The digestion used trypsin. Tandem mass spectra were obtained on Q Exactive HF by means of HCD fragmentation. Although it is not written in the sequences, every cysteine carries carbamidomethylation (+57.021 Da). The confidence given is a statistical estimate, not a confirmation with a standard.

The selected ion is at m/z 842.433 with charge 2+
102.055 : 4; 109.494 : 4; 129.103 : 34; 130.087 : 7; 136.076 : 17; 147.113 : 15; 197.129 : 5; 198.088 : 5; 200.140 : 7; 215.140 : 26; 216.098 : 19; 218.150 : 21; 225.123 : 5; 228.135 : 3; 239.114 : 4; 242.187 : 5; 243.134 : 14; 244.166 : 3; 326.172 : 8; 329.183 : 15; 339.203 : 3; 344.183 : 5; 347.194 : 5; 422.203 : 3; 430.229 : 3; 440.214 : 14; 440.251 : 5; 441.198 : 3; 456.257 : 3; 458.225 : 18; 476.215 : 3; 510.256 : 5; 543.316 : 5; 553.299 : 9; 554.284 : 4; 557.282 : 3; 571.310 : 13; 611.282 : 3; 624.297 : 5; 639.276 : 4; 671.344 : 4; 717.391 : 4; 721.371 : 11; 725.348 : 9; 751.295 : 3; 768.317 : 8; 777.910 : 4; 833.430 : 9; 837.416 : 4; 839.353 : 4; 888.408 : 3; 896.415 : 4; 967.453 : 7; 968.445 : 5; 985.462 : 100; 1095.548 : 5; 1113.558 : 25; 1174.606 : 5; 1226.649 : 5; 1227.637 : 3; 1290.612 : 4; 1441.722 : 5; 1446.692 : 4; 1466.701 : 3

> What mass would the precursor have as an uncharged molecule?
Using (m/z − 1.00728) × 2, the mass is 1682.851 Da.

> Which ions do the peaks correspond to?
a(1) at 102.055, y(1)-H2O at 129.103, y(1)-NH3 at 130.087, imm. Y at 136.076, y(1) at 147.113, int. TN-H2O at 198.088, y(2)-H2O at 200.140, a(2) at 215.140, int. TN at 216.098, y(2) at 218.150, b(2)-H2O at 225.123, int. NL at 228.135, int. LK at 242.187, b(2) at 243.134, b(3)-H2O at 326.172, y(3)-H2O at 329.183, b(3) at 344.183, y(3) at 347.194, a(4) at 430.229, b(4)-H2O at 440.214, b(4)-NH3 at 441.198, b(4) at 458.225, int. PYTN at 476.215, y(4) at 510.256, a(5) at 543.316, b(5)-H2O at 553.299, b(5)-NH3 at 554.284, y(9)^2 at 557.282, b(5) at 571.310, y(5) at 624.297, int. PYTNY at 639.276, y(12)^2 at 721.371, y(6) at 725.348, int. PYTNYE at 768.317, y(13)^2 at 777.910, prec-H2O^2 at 833.430, y(7) at 888.408, y(8)-H2O at 967.453, y(8)-NH3 at 968.445, y(8) at 985.462, y(9)-H2O at 1095.548, y(9) at 1113.558, b(10) at 1174.606, y(10) at 1226.649, y(12) at 1441.722, b(12) at 1466.701

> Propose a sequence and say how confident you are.
* EITNLKPYTNYEAK | 99%